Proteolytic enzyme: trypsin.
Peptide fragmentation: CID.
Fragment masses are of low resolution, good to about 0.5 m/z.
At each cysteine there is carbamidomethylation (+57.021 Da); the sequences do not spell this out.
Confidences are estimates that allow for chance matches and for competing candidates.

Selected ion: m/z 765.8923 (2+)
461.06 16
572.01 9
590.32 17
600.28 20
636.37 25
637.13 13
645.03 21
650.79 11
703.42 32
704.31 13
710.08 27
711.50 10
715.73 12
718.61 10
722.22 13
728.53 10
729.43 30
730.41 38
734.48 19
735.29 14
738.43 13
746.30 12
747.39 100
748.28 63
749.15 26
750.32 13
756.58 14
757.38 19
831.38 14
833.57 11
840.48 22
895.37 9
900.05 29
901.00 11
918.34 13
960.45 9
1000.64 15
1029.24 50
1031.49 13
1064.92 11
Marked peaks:
y5 461.06
y6 590.32
y7 703.42
y8 831.38
y9 960.45
y10 1031.49
y12++ 645.03
y7 isotope 704.31
First choice: LEQEAEKLEGSAAR, 99%
Modifications: none
Mass error: +1.0 ppm
Share of listed intensity explained: 16%
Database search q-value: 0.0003
Precursor neutral mass: 1529.770 Da
Order taken from the database: L1-E2, Q3-E4, G10-R14